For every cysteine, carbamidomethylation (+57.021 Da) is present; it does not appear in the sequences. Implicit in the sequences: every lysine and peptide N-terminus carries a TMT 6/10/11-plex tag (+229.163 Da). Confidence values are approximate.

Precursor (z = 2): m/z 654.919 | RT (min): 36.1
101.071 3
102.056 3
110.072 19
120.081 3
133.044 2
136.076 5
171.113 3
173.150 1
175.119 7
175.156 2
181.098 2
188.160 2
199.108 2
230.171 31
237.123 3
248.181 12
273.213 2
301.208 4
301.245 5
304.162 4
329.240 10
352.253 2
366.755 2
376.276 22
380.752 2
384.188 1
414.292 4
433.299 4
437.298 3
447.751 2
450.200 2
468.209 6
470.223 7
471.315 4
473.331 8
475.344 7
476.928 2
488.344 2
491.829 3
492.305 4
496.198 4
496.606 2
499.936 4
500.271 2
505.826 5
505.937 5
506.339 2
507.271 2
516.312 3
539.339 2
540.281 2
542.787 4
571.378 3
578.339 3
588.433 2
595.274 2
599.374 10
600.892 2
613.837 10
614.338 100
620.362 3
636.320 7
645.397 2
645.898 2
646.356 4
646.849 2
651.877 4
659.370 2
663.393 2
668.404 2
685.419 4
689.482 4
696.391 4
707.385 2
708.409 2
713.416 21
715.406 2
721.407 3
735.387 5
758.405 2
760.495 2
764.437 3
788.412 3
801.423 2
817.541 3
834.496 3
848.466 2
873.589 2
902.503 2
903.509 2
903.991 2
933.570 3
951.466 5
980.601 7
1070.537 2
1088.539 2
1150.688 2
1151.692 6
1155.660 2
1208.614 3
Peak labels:
| m/z | ion |
|---|---|
| 376.276 | y1+ +K |
| 475.344 | y2+ +V |
| 588.433 | y3+ +I |
| 689.482 | y4+ +T |
| 817.541 | y5+ +Q |
| 980.601 | y6+ +Y |
| 329.240 | b1+ +V |
| 492.305 | b2+ +Y |
| 620.362 | b3+ +Q |
| 721.407 | b4+ +T |
| 834.496 | b5+ +I |
| 933.570 | b6+ +V |
| 301.245 | a1+ |
| 101.071 | Q immonium |
| 136.076 | Y immonium |
| 230.171 | intact tag |
Top hit: VYQTIVK
Certainty: 99%
Mods: only the fixed ones
Molecular formula: C56[13C]8H107N11[15N]2O15
Calculated monoisotopic mass: 1307.8219 Da
Bonds covered: 6 of 6
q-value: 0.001
Taxon: Rattus norvegicus
Neutral mass: 1307.823 Da
Specificity: one end was not made by the enzyme
Stretches of unproven order: none

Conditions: The sample is from Rattus norvegicus. Sample details: material: adenohypophysis; multiplexed conditions: negative control and GnRH (gonadorelin) treated. Proteolysis: trypsin. The spectra come from Q Exactive HF, and fragmentation was by HCD.